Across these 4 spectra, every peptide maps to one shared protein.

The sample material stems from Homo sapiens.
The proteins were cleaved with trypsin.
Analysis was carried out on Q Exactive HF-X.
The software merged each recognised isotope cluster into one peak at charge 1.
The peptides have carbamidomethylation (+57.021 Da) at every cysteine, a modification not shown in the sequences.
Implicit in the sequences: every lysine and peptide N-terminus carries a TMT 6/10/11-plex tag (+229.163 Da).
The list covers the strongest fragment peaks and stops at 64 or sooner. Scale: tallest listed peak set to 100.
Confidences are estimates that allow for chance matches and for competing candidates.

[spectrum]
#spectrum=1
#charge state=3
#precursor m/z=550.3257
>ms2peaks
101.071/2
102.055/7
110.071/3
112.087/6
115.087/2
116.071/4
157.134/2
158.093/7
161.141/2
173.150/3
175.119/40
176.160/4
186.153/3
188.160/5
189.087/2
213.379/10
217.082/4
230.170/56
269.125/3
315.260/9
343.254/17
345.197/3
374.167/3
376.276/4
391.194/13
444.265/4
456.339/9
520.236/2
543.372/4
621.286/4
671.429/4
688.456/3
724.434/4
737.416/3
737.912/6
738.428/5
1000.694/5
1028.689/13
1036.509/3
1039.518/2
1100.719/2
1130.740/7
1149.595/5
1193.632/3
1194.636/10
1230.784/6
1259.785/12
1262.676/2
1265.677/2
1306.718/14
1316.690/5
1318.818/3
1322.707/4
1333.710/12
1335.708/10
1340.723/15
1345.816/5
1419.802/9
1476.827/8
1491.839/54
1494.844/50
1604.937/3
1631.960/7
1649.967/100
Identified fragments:
  175.119 y1 +R
  391.194 y3 +SE
  520.236 y4 +E
  621.286 y5 +T
  1193.632 y8 +SQK
  1306.718 y9 +L
  343.254 b1 +L
  456.339 b2 +L
  543.372 b3 +S
  671.429 b4 +Q
  1028.689 b5 +K
  1345.816 b8 +TES
  158.093 y1-NH3
  374.167 y3-NH3
  315.260 a1
  1000.694 a5
  101.071 imm. Q
  102.055 imm. E
  112.087 imm. R-NH3
  230.170 tag ion
Interpretation: LLSQKTESER, high

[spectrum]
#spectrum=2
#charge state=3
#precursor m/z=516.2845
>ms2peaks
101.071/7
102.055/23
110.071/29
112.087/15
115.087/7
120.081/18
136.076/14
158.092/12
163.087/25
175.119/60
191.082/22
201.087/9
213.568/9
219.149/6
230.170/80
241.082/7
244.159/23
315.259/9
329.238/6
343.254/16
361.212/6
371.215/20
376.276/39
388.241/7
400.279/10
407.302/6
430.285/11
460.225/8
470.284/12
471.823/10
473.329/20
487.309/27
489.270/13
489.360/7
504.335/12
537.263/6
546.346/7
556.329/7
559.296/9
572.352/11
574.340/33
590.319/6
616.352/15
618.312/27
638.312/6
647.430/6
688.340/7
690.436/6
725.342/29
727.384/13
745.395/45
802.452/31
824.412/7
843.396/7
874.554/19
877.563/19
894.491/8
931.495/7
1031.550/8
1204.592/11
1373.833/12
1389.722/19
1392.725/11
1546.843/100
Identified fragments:
  175.119 y1 +R
  388.241 y3 +GR
  244.159 y4++ +V
  616.352 y5 +E
  745.395 y6 +E
  1204.592 y11
  343.254 b1 +L
  430.285 b2 +S
  487.309 b3 +G
  574.340 b4 +S
  802.452 b6 +LD
  931.495 b7 +E
  158.092 y1-NH3
  371.215 y3-NH3
  470.284 y4-NH3
  727.384 y6-H2O
  843.396 y7-NH3
  556.329 b4-H2O
  315.259 a1
  546.346 a4
  1546.843 precursor
  102.055 imm. E
  112.087 imm. R-NH3
  230.170 tag ion
Interpretation: LSGSLDEEVGRR, high

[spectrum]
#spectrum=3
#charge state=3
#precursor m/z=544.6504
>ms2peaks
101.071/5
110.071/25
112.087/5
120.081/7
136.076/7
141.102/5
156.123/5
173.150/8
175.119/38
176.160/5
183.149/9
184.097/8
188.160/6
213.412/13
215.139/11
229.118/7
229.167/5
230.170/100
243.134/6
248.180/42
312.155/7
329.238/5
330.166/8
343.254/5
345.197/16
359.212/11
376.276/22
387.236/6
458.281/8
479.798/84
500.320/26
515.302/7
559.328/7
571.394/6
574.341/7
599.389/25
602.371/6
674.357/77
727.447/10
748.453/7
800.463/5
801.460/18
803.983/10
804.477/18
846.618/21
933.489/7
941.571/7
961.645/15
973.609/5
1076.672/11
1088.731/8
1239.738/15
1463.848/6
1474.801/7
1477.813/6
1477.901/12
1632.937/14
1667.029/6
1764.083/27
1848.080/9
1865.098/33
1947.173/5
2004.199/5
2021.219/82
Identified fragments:
  175.119 y1 +R
  748.453 y4 +SKE
  479.798 y6++ +PI
  345.197 b1 +D
  458.281 b2 +L
  559.328 b3 +T
  674.357 b4 +D
  941.571 y6-NH3
  312.155 int(LTD-H2O)
  330.166 int(LTD)
  574.341 int(SKE)
  112.087 imm. R-NH3
  230.170 tag ion
Interpretation: DLTDPISKER, high

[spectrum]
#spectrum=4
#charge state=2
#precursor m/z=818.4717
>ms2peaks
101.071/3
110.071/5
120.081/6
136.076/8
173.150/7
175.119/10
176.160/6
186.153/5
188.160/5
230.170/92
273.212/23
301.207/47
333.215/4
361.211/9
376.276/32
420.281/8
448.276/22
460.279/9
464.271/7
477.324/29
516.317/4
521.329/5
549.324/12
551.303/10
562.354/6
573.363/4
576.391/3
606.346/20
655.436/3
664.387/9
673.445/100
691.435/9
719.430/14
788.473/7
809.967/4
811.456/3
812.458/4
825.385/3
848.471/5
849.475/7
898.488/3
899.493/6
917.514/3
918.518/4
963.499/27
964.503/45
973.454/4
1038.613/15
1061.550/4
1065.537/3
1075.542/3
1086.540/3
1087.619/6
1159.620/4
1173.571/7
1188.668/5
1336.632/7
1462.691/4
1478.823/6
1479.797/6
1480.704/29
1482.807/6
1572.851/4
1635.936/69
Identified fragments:
  376.276 y1 +K
  477.324 y2 +T
  576.391 y3 +V
  673.445 y4 +P
  788.473 y5 +D
  917.514 y6 +E
  1087.619 y8 +GI
  1188.668 y9 +T
  301.207 b1 +A
  448.276 b2 +F
  549.324 b3 +T
  606.346 b4 +G
  719.430 b5 +I
  848.471 b6 +E
  963.499 b7 +D
  1159.620 b9 +PV
  655.436 y4-H2O
  273.212 a1
  420.281 a2
  521.329 a3
  691.435 a5
  1635.936 precursor
  120.081 imm. F
  230.170 tag ion
  918.518 y6 M+1
Interpretation: AFTGIEDPVTK, high

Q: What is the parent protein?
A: Envoplakin (EVPL, Q92817).